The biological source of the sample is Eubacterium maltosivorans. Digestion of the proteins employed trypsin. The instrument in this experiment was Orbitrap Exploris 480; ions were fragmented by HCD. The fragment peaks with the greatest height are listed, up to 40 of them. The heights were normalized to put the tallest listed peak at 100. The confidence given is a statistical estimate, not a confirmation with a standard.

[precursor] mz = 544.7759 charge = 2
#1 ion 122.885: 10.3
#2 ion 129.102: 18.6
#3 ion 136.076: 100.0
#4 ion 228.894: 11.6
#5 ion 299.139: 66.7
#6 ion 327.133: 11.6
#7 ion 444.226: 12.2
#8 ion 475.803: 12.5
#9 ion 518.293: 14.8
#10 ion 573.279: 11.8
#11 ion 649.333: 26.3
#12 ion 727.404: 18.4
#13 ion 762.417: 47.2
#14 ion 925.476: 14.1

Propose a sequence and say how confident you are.
YYLMNSAVK (confident)

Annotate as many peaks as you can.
[(129.102, "y1-H2O"), (136.076, "Imm-Y"), (299.139, "a2"), (327.133, "b2"), (518.293, "y5"), (649.333, "y6"), (762.417, "y7"), (925.476, "y8")]

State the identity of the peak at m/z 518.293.
The peak at m/z 518.293 belongs to y5, i.e. the last 5 residues (NSAVK), charge 1+.

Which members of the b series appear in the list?
b2.